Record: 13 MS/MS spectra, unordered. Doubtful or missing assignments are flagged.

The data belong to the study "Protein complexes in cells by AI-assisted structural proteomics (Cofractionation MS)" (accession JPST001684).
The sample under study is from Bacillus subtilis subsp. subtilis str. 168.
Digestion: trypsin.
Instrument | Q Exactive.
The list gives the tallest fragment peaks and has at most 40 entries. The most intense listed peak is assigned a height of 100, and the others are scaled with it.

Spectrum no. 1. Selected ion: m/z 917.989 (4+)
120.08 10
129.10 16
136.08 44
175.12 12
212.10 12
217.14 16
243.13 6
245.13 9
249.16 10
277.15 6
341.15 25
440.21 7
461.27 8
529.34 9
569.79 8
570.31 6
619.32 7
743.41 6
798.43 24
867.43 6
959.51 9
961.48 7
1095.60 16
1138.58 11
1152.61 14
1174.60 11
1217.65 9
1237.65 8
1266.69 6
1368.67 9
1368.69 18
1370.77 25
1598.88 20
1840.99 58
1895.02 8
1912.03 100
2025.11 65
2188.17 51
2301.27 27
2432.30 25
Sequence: AKAEGLDIPNEVMLYIANQIDSNIRELEGALIR
How sure: 0.90
Monoisotopic mass: 3667.9243 Da | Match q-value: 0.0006
Peaks accounted for: 136.08 imm. Y; 175.12 y1; 212.10 PN internal; 217.14 ML-28 internal; 243.13 EL internal; 245.13 ML internal; 277.15 b6-17^2+; 341.15 PNE internal; 440.21 b5-17; 529.34 y5; 569.79 b11^2+; 619.32 b12^2+; 743.41 y13^2+; 798.43 b8; 1138.58 b11; 1237.65 b12; 1368.69 b13; 1370.77 y12; 1598.88 y14; 1840.99 y16; 1895.02 y17-17; 1912.03 y17; 2025.11 y18; 2188.17 y19; 2301.27 y20; 2432.30 y21

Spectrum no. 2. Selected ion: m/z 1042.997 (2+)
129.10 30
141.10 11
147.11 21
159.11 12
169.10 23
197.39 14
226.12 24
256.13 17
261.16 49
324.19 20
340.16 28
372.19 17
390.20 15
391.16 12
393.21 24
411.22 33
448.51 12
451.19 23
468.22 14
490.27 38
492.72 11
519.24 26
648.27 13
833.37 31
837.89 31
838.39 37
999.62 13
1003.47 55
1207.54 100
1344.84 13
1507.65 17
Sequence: (pyro)-QLVSPAGNQGFGLNAEEENK
How sure: 0.99
Monoisotopic mass: 2083.9811 Da | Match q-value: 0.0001
Peaks accounted for: 129.10 y1-18; 141.10 PA-28 internal; 147.11 y1; 169.10 PA internal; 226.12 PAG internal; 256.13 SPA internal; 261.16 y2; 324.19 b3; 340.16 PAGN internal; 372.19 y3-18; 390.20 y3; 393.21 b4-18; 411.22 b4; 468.22 PAGNQ internal; 490.27 b5-18; 519.24 y4; 648.27 y5; 833.37 y7; 837.89 y16^2+; 1003.47 y9; 1207.54 y11

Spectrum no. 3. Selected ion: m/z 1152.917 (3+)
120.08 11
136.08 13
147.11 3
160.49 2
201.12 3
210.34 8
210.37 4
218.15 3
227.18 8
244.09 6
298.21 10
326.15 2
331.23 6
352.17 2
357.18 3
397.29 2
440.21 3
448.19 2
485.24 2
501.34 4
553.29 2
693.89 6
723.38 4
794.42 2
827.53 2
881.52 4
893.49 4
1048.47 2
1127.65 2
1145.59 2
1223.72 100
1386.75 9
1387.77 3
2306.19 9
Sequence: LIAVGDNVVDYYQDQETFYPGGNALNVAVLAK
How sure: 0.90
Monoisotopic mass: 3455.7249 Da | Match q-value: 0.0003
Peaks accounted for: 120.08 imm. F; 136.08 imm. Y; 147.11 y1; 201.12 y2-17; 218.15 y2; 227.18 b2; 244.09 QD internal; 298.21 b3; 326.15 PGGN internal; 331.23 y3; 397.29 b4; 501.34 y5; 693.89 y14^2+; 827.53 y8; 881.52 b9; 1223.72 y13

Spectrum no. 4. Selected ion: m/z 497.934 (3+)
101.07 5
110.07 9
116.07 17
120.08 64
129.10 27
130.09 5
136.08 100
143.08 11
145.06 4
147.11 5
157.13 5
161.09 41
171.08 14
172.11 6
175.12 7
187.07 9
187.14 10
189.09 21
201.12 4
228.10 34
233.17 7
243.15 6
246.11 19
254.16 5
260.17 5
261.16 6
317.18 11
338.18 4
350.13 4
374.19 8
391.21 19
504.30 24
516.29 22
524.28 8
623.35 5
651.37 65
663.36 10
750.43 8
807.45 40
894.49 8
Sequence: RKPDFGQFPRFP
How sure: 0.90
Monoisotopic mass: 1490.7783 Da | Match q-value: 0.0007
Peaks accounted for: 101.07 imm. Q; 116.07 y1; 120.08 imm. F; 516.29 y4; 663.36 y5

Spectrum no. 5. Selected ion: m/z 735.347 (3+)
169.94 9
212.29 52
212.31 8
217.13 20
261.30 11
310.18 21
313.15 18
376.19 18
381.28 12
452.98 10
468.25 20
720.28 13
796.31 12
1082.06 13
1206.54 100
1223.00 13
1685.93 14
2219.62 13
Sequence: [-17.0265]-QVVSAATAC[+71.0371]IPFLENDDSNR
How sure: 0.90
Peaks accounted for: 310.18 b3; 376.19 y3; 468.25 b5; 1206.54 y10

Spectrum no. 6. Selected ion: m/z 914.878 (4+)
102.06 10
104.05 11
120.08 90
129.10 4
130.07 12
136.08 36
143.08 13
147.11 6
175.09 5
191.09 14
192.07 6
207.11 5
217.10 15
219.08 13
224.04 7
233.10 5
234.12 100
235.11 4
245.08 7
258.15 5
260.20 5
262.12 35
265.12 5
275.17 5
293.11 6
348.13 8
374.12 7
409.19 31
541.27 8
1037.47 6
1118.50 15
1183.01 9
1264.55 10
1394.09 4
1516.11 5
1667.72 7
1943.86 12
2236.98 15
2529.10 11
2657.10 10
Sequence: NFFSMEDEEYEYEYIETERESHEEHEQK
How sure: 0.90
Monoisotopic mass: 3655.4845 Da | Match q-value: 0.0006
Peaks accounted for: 102.06 imm. E; 104.05 imm. M; 120.08 imm. F; 129.10 y1-18; 136.08 imm. Y; 147.11 y1; 191.09 SM-28 internal; 207.11 FS-28 internal; 219.08 SM internal; 234.12 a2; 235.11 FS internal; 245.08 ED internal; 258.15 y2-17; 262.12 b2; 265.12 EY-28 internal; 275.17 y2; 293.11 EY internal; 374.12 EDE internal; 409.19 b3; 541.27 y4; 1183.01 y18^2+; 1264.55 y19^2+; 1667.72 y13; 1943.86 y15; 2657.10 y20

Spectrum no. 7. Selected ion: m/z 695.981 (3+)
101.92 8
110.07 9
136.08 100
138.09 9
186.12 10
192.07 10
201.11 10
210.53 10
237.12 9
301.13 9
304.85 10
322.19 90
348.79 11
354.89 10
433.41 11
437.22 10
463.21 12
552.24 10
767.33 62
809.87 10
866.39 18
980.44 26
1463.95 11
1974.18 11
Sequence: QAVYHENTYNVNTDDFR
How sure: 0.90
Monoisotopic mass: 2084.9188 Da | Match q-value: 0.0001
Peaks accounted for: 110.07 imm. H; 136.08 imm. Y; 301.13 YH internal; 322.19 y2; 437.22 y3; 463.21 b8-18^2+; 552.24 y4; 767.33 y6; 866.39 y7; 980.44 y8

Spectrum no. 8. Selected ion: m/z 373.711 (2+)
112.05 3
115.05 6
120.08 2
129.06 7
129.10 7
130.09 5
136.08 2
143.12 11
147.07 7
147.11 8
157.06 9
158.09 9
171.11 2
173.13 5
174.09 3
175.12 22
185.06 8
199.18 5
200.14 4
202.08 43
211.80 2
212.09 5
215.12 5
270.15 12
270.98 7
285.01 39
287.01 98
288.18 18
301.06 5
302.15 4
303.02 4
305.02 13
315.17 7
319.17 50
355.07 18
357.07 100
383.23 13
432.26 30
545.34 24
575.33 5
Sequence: SNLISGR
How sure: 0.25
Competing matches: SNILSGR, probability 0.25
Peaks accounted for for the first candidate: 158.09 y1-17; 174.09 a2; 175.12 y1; 185.06 b2-17; 202.08 b2; 215.12 y2-17; 302.15 y3-17; 315.17 b3; 319.17 y3; 432.26 y4; 545.34 y5

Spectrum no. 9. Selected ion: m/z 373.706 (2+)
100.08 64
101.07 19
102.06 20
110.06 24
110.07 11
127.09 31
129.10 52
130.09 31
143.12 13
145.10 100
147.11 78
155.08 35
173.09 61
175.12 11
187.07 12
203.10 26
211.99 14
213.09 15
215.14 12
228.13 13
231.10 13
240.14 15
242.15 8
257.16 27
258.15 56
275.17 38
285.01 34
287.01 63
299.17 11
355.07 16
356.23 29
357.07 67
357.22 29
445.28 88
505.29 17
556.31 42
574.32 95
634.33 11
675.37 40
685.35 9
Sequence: ATEGLQK
How sure: 0.90
Monoisotopic mass: 745.3970 Da | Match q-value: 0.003
Peaks accounted for: 101.07 imm. Q; 102.06 imm. E; 129.10 y1-18; 130.09 y1-17; 145.10 a2; 147.11 y1; 155.08 b2-18; 173.09 b2; 187.07 EG internal; 203.10 TE-28 internal; 213.09 TE-18 internal; 231.10 TE internal; 242.15 LQ internal; 257.16 y2-18; 258.15 y2-17; 275.17 y2; 299.17 GLQ internal; 445.28 y4; 556.31 y5-18; 574.32 y5; 675.37 y6

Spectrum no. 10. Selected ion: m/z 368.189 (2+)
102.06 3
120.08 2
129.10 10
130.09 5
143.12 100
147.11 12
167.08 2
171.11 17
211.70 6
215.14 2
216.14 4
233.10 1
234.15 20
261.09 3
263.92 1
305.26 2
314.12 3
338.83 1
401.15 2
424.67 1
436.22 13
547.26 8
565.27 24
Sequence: GLEMASK
How sure: 0.70
Peaks accounted for: 102.06 imm. E; 129.10 y1-18; 130.09 y1-17; 143.12 a2; 147.11 y1; 171.11 b2; 216.14 y2-18; 233.10 EM-28 internal; 234.15 y2; 261.09 EM internal; 436.22 y4; 547.26 y5-18; 565.27 y5

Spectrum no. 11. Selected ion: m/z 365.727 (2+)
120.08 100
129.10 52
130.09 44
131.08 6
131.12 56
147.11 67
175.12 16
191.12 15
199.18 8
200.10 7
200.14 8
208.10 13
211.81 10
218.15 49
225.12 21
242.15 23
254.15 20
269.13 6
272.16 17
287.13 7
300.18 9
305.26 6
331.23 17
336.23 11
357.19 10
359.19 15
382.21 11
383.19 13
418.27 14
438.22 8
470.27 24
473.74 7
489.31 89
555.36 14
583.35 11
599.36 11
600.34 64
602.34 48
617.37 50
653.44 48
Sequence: IQASIAK
How sure: 0.98
Monoisotopic mass: 729.4385 Da | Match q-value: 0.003
Peaks accounted for: 129.10 y1-18; 130.09 y1-17; 147.11 y1; 200.10 QA internal; 200.14 y2-18; 218.15 y2; 225.12 b2-17; 242.15 b2; 254.15 ASI-18 internal; 272.16 ASI internal; 300.18 y6-18^2+; 331.23 y3; 382.21 b4-18; 383.19 b4-17; 418.27 y4; 489.31 y5; 599.36 y6-18; 600.34 y6-17; 617.37 y6

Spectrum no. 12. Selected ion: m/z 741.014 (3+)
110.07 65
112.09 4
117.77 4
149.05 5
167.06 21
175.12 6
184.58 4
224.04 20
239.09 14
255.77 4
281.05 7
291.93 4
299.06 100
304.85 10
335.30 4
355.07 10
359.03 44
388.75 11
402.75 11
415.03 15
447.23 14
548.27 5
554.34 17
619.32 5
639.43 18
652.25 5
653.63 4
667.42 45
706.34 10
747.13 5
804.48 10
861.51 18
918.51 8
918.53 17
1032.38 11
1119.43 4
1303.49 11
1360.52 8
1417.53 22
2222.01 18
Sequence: no reliable match

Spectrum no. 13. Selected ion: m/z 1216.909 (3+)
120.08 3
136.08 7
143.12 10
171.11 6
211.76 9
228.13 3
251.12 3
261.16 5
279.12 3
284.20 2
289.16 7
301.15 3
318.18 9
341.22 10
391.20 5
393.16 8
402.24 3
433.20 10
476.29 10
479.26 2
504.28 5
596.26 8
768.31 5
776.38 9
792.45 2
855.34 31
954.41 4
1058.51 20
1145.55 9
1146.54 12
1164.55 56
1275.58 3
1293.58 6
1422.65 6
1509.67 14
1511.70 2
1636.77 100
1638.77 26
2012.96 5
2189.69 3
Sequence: unassigned